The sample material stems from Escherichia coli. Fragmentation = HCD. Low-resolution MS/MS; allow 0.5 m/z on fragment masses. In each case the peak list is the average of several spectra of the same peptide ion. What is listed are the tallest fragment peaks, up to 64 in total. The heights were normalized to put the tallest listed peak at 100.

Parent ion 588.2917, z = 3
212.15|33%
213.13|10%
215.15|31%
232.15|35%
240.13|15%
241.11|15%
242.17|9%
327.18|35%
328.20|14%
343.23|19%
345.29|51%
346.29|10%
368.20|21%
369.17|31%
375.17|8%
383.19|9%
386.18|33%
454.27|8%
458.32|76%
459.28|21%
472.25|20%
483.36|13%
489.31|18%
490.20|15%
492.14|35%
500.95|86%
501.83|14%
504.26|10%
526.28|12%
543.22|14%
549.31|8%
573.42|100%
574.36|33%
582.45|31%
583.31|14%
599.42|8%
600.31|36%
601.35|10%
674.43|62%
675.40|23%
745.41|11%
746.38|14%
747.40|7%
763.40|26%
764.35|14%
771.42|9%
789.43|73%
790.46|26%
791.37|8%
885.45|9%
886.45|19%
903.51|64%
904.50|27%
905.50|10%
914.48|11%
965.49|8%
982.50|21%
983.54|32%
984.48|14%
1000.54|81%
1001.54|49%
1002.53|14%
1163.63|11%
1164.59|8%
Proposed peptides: {"TLQEQYPNDTDLLGR": "very strong, 99%"}
Modified residues: none
Molecular formula: C75H119N21O28
Explained intensity: 69%
Bond coverage: 12 of 14
Protein's organism: Escherichia coli
Fragment ions: 215.15: b2, 232.15: y2, 327.18: y3-H2O, 343.23: b3, 345.29: y3, 454.27: b4-H2O, 458.32: y4, 459.28: y4 13C, 472.25: b4, 500.95: y9^2+, 573.42: y5, 574.36: y5 13C, 600.31: b5, 601.35: b5 13C, 674.43: y6, 675.40: y6 13C, 745.41: b6-H2O, 746.38: b6-NH3, 747.40: b6-NH3 13C, 763.40: b6, 764.35: b6 13C, 771.42: y7-H2O, 789.43: y7, 790.46: y7 13C, 885.45: y8-H2O, 886.45: y8-NH3, 903.51: y8, 904.50: y8 13C, 982.50: y9-H2O, 1000.54: y9, 1001.54: y9 13C, 1163.63: y10, 1164.59: y10 13C